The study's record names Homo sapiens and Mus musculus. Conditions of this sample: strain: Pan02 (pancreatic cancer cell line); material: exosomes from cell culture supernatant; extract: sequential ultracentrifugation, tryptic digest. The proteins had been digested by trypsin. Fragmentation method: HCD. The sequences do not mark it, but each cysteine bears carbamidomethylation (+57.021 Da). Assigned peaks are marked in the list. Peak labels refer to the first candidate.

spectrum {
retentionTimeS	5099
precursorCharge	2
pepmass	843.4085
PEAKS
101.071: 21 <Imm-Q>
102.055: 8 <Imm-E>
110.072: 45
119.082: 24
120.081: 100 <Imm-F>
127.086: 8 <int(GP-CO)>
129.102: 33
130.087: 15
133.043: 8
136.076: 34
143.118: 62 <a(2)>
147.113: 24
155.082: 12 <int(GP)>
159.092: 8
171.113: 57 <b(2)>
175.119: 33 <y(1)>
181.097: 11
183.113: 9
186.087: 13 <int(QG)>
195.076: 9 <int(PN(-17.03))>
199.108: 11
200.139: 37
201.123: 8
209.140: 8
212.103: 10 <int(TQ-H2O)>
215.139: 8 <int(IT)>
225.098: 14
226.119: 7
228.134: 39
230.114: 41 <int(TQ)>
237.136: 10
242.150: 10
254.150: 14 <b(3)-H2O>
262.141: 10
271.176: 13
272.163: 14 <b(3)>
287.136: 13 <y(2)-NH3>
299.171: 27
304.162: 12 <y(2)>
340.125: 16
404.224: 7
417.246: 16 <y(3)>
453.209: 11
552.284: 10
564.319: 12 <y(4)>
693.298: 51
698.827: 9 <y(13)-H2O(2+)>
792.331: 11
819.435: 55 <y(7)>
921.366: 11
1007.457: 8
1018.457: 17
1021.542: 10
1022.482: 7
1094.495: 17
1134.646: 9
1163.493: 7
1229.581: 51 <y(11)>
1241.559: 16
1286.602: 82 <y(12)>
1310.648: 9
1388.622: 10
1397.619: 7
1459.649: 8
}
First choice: GITQGPN(-17.03)ESPSAFLER - leaning